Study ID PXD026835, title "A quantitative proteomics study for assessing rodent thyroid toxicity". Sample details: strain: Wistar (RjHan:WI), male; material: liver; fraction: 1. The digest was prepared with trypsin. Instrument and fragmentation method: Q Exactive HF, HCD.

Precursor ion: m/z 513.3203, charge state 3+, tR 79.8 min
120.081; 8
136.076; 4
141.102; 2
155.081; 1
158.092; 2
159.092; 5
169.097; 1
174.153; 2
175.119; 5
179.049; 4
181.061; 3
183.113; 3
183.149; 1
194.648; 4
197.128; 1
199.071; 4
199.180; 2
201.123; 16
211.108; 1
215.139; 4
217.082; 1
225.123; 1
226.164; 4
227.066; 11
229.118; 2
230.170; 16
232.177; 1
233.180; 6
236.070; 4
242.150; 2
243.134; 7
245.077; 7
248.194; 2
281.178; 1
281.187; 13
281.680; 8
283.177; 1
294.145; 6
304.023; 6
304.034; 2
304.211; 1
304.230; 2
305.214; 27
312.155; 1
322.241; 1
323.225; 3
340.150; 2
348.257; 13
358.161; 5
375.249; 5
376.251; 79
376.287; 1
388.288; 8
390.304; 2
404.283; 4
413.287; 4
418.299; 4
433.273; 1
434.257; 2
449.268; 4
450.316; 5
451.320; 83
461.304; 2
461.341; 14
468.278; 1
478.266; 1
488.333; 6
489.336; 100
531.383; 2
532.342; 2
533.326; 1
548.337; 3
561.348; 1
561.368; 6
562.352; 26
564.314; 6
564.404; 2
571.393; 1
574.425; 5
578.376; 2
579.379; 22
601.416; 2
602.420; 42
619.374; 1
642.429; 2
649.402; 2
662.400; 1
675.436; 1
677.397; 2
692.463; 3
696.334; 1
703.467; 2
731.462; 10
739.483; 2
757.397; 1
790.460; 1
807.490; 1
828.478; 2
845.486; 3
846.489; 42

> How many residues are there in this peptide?
Its length is 8 residues.

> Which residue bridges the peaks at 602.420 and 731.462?
They sit 129.042 apart, and that matches glutamate (E) (residue mass 129.043).

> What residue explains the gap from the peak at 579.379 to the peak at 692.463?
They sit 113.084 apart, and that matches leucine or isoleucine (L/I) (residue mass 113.084).

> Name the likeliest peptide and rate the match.
1. [TMTpro]-AILEDLQK[TMTpro], very strong

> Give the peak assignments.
{"internal DL-CO": 201.12, "internal LE-CO": 215.14, "internal ED-CO": 217.08, "internal LE-H2O": 225.12, "y1++": 226.16, "internal ED-H2O": 227.07, "internal DL": 229.12, "internal LQ": 242.15, "internal LE": 243.13, "internal ED": 245.08, "y2-NH3++": 281.68, "tag ion": 305.21, "internal LED-H2O": 340.15, "a1+": 348.26, "internal LED": 358.16, "b1+": 376.25, "y1+": 451.32, "a2+": 461.34, "b2+": 489.34, "y2-H2O+": 561.37, "y2-NH3+": 562.35, "a3+": 574.43, "y2+": 579.38, "b3+": 602.42, "y3-NH3+": 675.44, "y3+": 692.46, "a4+": 703.47, "b4+": 731.46, "y4-NH3+": 790.46, "y4+": 807.49, "b5-H2O+": 828.48, "b5+": 846.49}

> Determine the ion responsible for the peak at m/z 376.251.
m/z 376.251, ion b1+, the first residue (A), charge 1+.

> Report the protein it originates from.
Long-chain-fatty-acid--CoA ligase 5 (Acsl5, O88813), residues 618 to 625.